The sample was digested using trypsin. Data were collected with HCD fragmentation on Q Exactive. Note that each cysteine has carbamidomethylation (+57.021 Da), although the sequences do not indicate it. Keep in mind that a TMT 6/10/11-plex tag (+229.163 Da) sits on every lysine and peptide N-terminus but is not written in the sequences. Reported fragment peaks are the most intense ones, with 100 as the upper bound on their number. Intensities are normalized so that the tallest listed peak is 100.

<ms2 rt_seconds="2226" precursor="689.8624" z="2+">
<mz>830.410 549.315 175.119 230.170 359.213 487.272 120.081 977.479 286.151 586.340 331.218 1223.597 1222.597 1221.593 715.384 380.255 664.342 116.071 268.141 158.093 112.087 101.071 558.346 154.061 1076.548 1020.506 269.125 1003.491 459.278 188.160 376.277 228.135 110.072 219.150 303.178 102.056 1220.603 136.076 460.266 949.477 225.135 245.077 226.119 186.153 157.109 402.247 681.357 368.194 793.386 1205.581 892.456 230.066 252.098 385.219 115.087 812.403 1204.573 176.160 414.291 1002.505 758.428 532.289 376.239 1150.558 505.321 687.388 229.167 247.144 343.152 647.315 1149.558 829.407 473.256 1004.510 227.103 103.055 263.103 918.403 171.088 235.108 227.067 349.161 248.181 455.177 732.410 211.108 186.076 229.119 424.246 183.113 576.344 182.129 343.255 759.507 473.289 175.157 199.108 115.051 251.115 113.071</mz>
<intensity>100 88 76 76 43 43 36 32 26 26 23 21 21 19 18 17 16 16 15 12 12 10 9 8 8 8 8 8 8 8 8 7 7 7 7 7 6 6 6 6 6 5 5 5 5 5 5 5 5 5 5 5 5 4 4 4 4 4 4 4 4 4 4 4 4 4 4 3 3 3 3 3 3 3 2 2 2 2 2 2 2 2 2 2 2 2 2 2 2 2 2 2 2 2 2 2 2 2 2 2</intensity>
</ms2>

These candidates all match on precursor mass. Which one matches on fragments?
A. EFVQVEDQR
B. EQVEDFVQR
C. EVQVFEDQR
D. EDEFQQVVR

Select B (EQVEDFVQR). Count the b and y ions that match: 5 for A, 15 for B, 7 for C and 3 for D.

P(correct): 0.99
Peaks accounted for: imm(Q) = 101.071 | imm(E) = 102.056 | imm(R-NH3) = 112.087 | imm(F) = 120.081 | y1-H2O+ = 157.109 | y1-NH3+ = 158.093 | y1+ = 175.119 | int VE-H2O = 211.108 | int FV-CO = 219.150 | int ED-H2O = 227.067 | int QV = 228.135 | int VE = 229.119 | whole tag = 230.170 | int DF-CO = 235.108 | int ED = 245.077 | int FV = 247.144 | int DF = 263.103 | y2-NH3+ = 286.151 | y2+ = 303.178 | a1+ = 331.218 | b1+ = 359.213 | y3-NH3+ = 385.219 | y3+ = 402.247 | a2+ = 459.278 | b2+ = 487.272 | y4-NH3+ = 532.289 | y4+ = 549.315 | a3+ = 558.346 | b3+ = 586.340 | y5-NH3+ = 647.315 | y5+ = 664.342 | a4+ = 687.388 | b4+ = 715.384 | y6+ = 793.386 | b5-H2O+ = 812.403 | b5+ = 830.410 | y7+ = 892.456 | b6+ = 977.479 | y8-H2O+ = 1002.505 | y8-NH3+ = 1003.491 | y8+ = 1020.506 | b7+ = 1076.548